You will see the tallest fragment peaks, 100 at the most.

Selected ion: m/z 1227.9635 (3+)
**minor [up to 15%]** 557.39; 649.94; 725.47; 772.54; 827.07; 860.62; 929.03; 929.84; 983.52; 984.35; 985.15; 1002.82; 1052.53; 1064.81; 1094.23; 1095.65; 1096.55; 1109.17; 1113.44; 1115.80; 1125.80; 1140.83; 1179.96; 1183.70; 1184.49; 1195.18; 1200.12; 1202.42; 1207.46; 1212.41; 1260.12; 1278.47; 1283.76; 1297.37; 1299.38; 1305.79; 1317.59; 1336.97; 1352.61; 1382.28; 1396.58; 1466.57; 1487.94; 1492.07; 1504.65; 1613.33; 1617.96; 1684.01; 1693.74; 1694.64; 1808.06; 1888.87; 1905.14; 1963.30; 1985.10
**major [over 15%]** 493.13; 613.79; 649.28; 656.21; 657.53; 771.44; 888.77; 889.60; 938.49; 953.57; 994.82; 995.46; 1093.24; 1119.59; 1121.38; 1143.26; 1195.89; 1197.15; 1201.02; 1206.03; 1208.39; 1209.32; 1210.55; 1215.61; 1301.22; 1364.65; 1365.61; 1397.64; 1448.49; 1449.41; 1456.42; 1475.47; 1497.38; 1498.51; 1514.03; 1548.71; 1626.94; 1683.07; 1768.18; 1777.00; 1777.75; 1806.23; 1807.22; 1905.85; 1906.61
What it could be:
- ELLTEFGYKGEETPVIVGSALC[Trioxidation]ALEGRDPELGLK - 0.90
Modified residues: trioxidation on C22; Calculated monoisotopic mass: 3680.8495 Da; Precursor mass error: +5.2 ppm; Bond coverage: 20 of 33; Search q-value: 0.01; Protein: Elongation factor Tu, mitochondrial (TUFM, P49411); Protein positions: 204-237; Species: Homo sapiens
Fragment ions:
ion	m/z
y6	656.21
y7 +D	771.44
y9 +GR	984.35
y10 +E	1113.44
y10²⁺	557.39
y11²⁺ +L	613.79
y12²⁺ +A	649.28
y13 +C[Trioxidation]	1448.49
y17²⁺	888.77
y18²⁺ +V	938.49
y19²⁺ +I	994.82
y21²⁺ +PV	1093.24
y25²⁺	1301.22
y26²⁺ +K	1365.61
y28²⁺ +GY	1475.47
y29²⁺ +F	1548.71
y30²⁺ +E	1613.33
y33²⁺ +LLT	1777.00
b12	1396.58
b15 +TPV	1693.74
b17 +IV	1905.85
b17²⁺	953.57
b27²⁺	1456.42
b28²⁺ +D	1514.03
b30²⁺ +PE	1626.94
b31²⁺ +L	1683.07
b10-NH3	1121.38
y7 M+1	772.54
y13 M+1	1449.41
b15 M+1	1694.64

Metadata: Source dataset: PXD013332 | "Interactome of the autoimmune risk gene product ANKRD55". Sample source (organism): Homo sapiens. The sample: strain: HEK293; material: cells; genotype: overexpression of FLAG-ANKRD55 isoform 001; extract: total protein extract, FLAG immunoprecipitate; method: nanoLC-MS/MS, LTQ Orbitrap XL, DDA CID. enzyme=trypsin. Peptide fragmentation: CID. Expect fragment mass errors of up to 0.5 m/z.